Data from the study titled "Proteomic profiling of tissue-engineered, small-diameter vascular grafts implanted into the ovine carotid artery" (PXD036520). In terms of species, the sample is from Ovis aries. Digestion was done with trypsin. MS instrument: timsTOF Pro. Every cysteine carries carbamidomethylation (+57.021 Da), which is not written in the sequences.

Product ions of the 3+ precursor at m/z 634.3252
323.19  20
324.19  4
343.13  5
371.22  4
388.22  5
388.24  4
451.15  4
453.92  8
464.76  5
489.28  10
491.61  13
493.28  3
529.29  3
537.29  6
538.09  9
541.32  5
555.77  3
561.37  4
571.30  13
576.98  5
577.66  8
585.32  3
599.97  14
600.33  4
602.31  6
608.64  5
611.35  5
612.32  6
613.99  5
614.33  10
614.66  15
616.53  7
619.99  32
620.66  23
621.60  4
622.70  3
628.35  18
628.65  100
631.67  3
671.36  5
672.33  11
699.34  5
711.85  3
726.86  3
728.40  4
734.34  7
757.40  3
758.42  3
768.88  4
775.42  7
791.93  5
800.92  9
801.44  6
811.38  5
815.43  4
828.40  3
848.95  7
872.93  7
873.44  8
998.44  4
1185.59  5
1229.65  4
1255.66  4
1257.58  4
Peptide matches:
1. (carb)-EQELREWIEGVTGRR (confidence 0.35)
Matched peaks: 323.19 is y6++; 371.22 is y3-NH3; 388.24 is y3; 537.29 is y9++; 555.77 is b8-NH3++; 576.98 is y14+++; 628.35 is y6-NH3; 628.65 is p-NH3+++; 671.36 is y11-NH3++; 699.34 is b5; 757.40 is y7-NH3; 791.93 is y13-H2O++; 800.92 is y13++; 828.40 is b6; 1185.59 is y10-NH3